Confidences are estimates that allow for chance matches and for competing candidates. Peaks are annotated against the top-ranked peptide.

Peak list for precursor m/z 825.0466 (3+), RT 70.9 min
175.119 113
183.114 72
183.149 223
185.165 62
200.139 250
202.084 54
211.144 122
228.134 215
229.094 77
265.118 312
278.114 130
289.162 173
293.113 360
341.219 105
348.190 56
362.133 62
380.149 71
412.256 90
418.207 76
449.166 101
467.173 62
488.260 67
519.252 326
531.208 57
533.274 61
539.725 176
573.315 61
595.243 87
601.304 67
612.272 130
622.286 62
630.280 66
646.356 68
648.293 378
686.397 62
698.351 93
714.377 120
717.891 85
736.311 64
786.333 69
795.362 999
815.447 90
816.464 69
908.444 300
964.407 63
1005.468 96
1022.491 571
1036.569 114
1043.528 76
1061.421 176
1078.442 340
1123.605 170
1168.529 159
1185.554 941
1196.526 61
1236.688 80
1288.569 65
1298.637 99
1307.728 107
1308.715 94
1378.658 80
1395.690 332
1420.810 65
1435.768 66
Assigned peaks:
mz,ion
175.119,y1 +R
289.162,y2 +N
418.207,y3 +E
519.252,y4 +T
648.293,y5 +E
795.362,y6 +F
908.444,y7 +L
1022.491,y8 +N
1185.554,y9 +Y
1298.637,y10 +I
1395.690,y11 +P
698.351,y11 2+
293.113,b2 +YE
380.149,b3 +S
467.173,b4 +S
736.311,b7 +PTA
964.407,b9 +NN
1078.442,b10 +N
1288.569,b12 +PI
630.280,y5-H2O
1005.468,y8-NH3
1168.529,y9-NH3
1378.658,y11-NH3
362.133,b3-H2O
449.166,b4-H2O
1061.421,b10-NH3
265.118,a2
183.149,int PI-CO
200.139,int NL-CO
211.144,int PI
228.134,int NL
229.094,int NN
278.114,int YN
612.272,int PTANNN
Leading candidate: YESSPTANNNPIYNLFETENR
Probability: 99%
Molecular formula: C107H157N29O39; Calculated mass: 2472.1193 Da; Matched intensity: 76%; Bond coverage: 16 of 20; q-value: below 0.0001; Observed mass: 2472.118 Da; Stretches of unproven order: Y1-E2, P5-A7

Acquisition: Sample: Maribacter sp. MAR_2009_72. Experimental condition: strain: MAR_2009_72 (DSM 29384); material: cells; medium: HaHa_100V with 0.3 g/L casamino acids; treatment: galactose; dose: 2 g/L; time: harvest at OD600 0.25. Proteins were proteolysed with trypsin. These are HCD spectra acquired on Q Exactive HF.